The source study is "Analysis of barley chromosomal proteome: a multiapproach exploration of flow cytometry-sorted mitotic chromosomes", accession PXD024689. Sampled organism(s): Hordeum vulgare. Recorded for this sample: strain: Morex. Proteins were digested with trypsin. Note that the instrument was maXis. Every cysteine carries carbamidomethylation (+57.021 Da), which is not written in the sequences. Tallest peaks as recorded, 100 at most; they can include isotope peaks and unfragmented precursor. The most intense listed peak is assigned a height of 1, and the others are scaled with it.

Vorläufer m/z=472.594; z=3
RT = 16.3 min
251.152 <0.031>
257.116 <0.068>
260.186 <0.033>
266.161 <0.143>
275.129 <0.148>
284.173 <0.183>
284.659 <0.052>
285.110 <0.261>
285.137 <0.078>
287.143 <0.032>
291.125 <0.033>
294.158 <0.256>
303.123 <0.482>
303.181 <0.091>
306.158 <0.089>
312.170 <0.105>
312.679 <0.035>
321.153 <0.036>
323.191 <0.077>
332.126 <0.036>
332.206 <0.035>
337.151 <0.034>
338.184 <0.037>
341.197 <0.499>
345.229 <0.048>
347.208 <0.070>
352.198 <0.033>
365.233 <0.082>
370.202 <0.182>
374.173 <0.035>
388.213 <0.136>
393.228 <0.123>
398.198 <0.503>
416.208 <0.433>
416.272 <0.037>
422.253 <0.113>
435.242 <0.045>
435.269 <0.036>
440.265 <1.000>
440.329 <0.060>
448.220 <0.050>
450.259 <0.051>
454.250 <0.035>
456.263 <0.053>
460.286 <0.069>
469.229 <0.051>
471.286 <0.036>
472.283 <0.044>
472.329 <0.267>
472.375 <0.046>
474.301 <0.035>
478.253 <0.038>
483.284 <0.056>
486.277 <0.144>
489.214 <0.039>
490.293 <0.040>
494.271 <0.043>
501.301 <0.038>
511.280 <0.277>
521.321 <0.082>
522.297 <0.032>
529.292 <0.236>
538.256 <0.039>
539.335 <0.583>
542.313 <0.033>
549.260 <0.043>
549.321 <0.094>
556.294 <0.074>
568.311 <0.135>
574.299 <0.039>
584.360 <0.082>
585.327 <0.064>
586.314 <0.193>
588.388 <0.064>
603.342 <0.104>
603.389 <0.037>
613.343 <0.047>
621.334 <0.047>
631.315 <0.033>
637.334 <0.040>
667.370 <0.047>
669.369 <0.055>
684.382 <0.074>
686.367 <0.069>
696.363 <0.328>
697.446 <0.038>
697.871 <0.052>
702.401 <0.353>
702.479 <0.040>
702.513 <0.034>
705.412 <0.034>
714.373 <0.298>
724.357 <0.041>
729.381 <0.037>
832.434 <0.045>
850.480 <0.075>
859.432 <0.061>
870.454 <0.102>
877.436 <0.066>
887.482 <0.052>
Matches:
#1 MPELRSGVRQSR 0.85
#2 something unlisted 0.15
Modifications: none; Calculated monoisotopic mass: 1414.7463 Da
Marked peaks:
* 323.191 = y5++
* 529.292 = y4-NH3
* 585.327 = y10-H2O++
* 621.334 = b11++
* 684.382 = y6-H2O
* 686.367 = a6
* 696.363 = b6-H2O
* 702.401 = y6
* 714.373 = b6
* 870.454 = b8